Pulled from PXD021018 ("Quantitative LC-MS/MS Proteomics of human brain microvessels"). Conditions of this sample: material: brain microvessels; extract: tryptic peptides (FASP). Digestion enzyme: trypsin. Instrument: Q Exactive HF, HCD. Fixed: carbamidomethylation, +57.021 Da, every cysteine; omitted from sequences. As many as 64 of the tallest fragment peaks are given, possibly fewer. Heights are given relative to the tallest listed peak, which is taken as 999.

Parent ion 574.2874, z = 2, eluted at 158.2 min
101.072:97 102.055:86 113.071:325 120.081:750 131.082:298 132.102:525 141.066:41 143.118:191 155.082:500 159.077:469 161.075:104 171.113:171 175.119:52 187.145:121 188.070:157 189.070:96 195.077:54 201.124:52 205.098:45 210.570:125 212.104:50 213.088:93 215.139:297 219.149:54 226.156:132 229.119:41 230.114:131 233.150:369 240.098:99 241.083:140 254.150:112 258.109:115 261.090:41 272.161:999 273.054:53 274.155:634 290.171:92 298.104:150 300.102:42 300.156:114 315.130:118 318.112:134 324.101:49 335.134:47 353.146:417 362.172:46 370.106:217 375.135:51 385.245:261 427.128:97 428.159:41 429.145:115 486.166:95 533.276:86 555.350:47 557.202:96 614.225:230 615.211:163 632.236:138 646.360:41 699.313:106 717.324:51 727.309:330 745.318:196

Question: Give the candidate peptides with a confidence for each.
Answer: QEGMEGLLGTL, probability 99%

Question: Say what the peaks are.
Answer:
a(1) 101.072
E immonium 102.055
int. GT-CO 131.082
y(1) 132.102
int. GT-H2O 141.066
int. GL-CO 143.118
int. GT 159.077
int. GM-CO 161.075
int. GL 171.113
int. GM 189.070
y(2)-H2O 215.139
a(2) 230.114
y(2) 233.150
b(2)-H2O 240.098
b(2)-NH3 241.083
b(2) 258.109
int. ME 261.090
y(3)-H2O 272.161
y(3) 290.171
b(3)-NH3 298.104
int. EGM-H2O 300.102
int. EGL 300.156
b(3) 315.130
int. EGM 318.112
int. GMEG 375.135
y(4)-H2O 385.245
b(4)-H2O 428.159
b(4)-NH3 429.145
y(6)-H2O 555.350
b(5)-H2O 557.202
b(6)-H2O 614.225
b(6)-NH3 615.211
b(6) 632.236
a(7) 717.324
b(7)-H2O 727.309
b(7) 745.318

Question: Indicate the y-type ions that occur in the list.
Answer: y1, y2 and y3.

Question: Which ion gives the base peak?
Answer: That's y(3)-H2O at m/z 272.161, in other words the last 3 residues (GTL), charge 1+ after loss of water.

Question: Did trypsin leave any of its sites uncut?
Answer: There are none.

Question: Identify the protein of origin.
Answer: Catenin beta-1 (CTNNB1, P35222), residues 395 to 405.